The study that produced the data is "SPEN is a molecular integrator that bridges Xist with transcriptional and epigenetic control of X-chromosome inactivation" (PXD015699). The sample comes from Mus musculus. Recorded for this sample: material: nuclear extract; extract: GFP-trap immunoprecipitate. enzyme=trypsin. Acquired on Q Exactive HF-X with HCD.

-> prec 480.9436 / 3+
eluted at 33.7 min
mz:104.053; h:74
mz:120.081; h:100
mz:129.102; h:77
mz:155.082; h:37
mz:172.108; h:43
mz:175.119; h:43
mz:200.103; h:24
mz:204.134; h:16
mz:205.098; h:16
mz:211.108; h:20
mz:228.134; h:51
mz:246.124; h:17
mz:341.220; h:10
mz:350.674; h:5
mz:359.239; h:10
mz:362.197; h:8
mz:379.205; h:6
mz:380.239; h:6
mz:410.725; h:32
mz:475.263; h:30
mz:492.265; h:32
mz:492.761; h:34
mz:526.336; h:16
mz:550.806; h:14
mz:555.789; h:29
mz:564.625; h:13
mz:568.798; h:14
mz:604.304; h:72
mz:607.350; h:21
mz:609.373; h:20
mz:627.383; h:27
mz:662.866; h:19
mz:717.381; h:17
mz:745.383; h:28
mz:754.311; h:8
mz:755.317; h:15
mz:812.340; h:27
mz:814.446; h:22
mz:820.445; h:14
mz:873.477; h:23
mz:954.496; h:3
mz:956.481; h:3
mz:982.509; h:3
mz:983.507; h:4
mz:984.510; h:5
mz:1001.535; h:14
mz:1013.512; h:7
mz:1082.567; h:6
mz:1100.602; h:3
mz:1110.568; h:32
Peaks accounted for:
  175.119 y1
  211.108 b2-NH3
  228.134 b2
  341.220 b3
  359.239 y3
  475.263 prec-NH3^3+
  492.265 y8-H2O^2+
  492.761 y8-NH3^2+
  550.806 y9^2+
  607.350 y10^2+
  662.866 y11-NH3^2+
  745.383 y6
  873.477 y7
  984.510 y8-NH3
  1001.535 y8
  1100.602 y9
Plausible peptides: {"VQLVQKEQELAR": "99%"}
Mods: none; Monoisotopic mass: 1439.8096 Da; Precursor mass error: -0.5 ppm; From protein: Kazrin (Kazn, Q69ZS8); Protein positions: 127-138; Neutral mass: 1439.809 Da; Order not fixed by the main ion series: V1-Q2, E7-E9, L10-A11